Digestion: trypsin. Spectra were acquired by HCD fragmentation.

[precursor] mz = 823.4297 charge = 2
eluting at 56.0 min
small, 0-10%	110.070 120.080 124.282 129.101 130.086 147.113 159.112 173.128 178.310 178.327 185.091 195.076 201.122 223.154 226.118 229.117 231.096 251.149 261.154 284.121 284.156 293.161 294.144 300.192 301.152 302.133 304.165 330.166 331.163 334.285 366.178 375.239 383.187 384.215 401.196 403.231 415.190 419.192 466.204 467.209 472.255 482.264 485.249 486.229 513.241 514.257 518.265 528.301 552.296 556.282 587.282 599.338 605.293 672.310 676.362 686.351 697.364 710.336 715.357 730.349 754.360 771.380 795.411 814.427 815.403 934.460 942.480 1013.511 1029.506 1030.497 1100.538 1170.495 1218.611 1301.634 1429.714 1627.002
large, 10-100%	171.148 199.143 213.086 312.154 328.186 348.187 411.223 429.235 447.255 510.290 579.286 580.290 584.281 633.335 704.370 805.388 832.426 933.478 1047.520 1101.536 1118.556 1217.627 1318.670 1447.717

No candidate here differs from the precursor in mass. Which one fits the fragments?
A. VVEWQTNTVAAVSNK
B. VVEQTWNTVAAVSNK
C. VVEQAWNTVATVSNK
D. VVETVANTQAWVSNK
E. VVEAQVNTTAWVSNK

D, sequence VVETVANTQAWVSNK. The matched b and y ions number 9 for A, 8 for B, 8 for C, 21 for D and 12 for E.

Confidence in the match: secure, 99%
Identified fragments: 129.101 is y1-H2O, 130.086 is y1-NH3, 147.113 is y1, 171.148 is a2, 173.128 is int(TV-CO), 199.143 is b2, 201.122 is int(TV), 213.086 is int(ET-H2O), 229.117 is int(VE), 231.096 is int(ET), 261.154 is y2, 300.192 is a3, 312.154 is int(VET-H2O), 328.186 is b3, 330.166 is int(VET), 331.163 is y3-NH3, 348.187 is y3, 411.223 is b4-H2O, 415.190 is int(ANTQ), 429.235 is b4, 447.255 is y4, 485.249 is int(QAWV), 510.290 is b5-H2O, 528.301 is b5, 599.338 is b6, 633.335 is y5, 686.351 is y6-H2O, 704.370 is y6, 715.357 is y13-H2O++, 814.427 is b8, 815.403 is y7-NH3, 832.426 is y7, 933.478 is y8, 942.480 is b9, 1013.511 is b10, 1029.506 is y9-H2O, 1030.497 is y9-NH3, 1047.520 is y9, 1100.538 is y10-H2O, 1101.536 is y10-NH3, 1118.556 is y10, 1217.627 is y11, 1301.634 is y12-NH3, 1318.670 is y12, 1429.714 is y13-H2O, 1447.717 is y13